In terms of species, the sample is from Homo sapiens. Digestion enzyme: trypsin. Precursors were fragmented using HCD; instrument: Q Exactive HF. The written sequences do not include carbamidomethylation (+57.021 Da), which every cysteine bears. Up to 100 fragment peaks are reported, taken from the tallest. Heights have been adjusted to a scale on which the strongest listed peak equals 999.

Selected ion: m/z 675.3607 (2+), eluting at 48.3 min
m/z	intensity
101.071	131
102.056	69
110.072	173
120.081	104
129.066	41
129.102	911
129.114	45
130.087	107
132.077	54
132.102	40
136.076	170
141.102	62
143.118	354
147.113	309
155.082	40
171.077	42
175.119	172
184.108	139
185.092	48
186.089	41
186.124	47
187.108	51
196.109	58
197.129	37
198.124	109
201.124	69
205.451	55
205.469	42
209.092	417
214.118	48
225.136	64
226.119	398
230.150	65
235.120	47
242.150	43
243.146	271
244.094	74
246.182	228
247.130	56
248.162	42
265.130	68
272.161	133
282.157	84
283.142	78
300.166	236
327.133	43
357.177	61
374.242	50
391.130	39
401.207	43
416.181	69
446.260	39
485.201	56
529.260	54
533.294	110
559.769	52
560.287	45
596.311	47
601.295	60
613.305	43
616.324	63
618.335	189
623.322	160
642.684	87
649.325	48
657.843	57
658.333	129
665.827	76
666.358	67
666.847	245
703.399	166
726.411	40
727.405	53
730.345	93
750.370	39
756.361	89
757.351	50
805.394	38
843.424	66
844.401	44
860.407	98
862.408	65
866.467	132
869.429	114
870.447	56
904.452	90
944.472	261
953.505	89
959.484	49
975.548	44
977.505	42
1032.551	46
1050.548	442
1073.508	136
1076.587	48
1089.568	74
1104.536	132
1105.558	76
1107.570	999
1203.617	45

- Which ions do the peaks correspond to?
  147.113 y1, 246.182 y2, 446.260 y4, 533.294 y5, 703.399 y7, 866.467 y8, 953.505 y9, 1050.548 y10, 1107.570 y11, 618.335 y12^2, 243.146 b2, 300.166 b3, 904.452 b9, 1104.536 b11, 1203.617 b12, 129.102 y1-18, 130.087 y1-17, 1032.551 y10-18, 1089.568 y11-18, 225.136 b2-18, 226.119 b2-17, 282.157 b3-18, 283.142 b3-17, 666.358 p-18^2, 666.847 p-17^2, 155.082 int(GP), 185.092 int(PS), 186.124 int(KG), 201.124 int(LS), 272.161 int(LSA), 102.056 immonium E, 136.076 immonium Y

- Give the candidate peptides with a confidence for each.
  1. NKGPSYGLSAEVK: 99%

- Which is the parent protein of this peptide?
  Calponin-2 (CNN2, Q99439), residues 7 to 19 (shared; other genes: 1).

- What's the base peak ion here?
  m/z 1107.570 is assigned as y11, that is, the last 11 residues (GPSYGLSAEVK), charge 1+.

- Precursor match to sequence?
  Calc. m/z 675.3566, error +6.0 ppm.

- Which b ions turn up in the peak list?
  b2, b3, b9, b11 and b12.